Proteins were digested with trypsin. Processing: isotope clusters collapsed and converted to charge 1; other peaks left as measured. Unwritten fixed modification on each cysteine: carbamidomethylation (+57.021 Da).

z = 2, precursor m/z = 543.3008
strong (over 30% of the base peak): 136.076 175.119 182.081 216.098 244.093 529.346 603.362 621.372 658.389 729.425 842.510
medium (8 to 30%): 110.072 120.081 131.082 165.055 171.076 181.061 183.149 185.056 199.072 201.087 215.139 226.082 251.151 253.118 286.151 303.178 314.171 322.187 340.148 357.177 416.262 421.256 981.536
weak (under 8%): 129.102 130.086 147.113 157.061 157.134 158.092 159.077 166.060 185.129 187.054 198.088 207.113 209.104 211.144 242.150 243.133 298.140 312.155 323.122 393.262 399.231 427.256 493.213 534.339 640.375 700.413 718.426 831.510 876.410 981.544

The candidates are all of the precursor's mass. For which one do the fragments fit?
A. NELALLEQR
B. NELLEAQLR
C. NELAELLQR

Answer C: NELAELLQR. Tally of matched b and y ions: 7 for A, 6 for B and 9 for C.

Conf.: 0.99
Marked peaks: y1 175.119, y2 303.178, y3 416.262, y4 529.346, y5 658.389, y6 729.425, y7 842.510, b2 244.093, b3 357.177, y1-17 158.092, y2-17 286.151, y3-17 399.231, y5-18 640.375, b2-18 226.082, b3-17 340.148, a2 216.098, int. LA-28 157.134, int. LA 185.129, int. AE 201.087, int. EL-28 215.139, int. LQ 242.150, int. EL 243.133, int. ELA 314.171, int. LAEL 427.256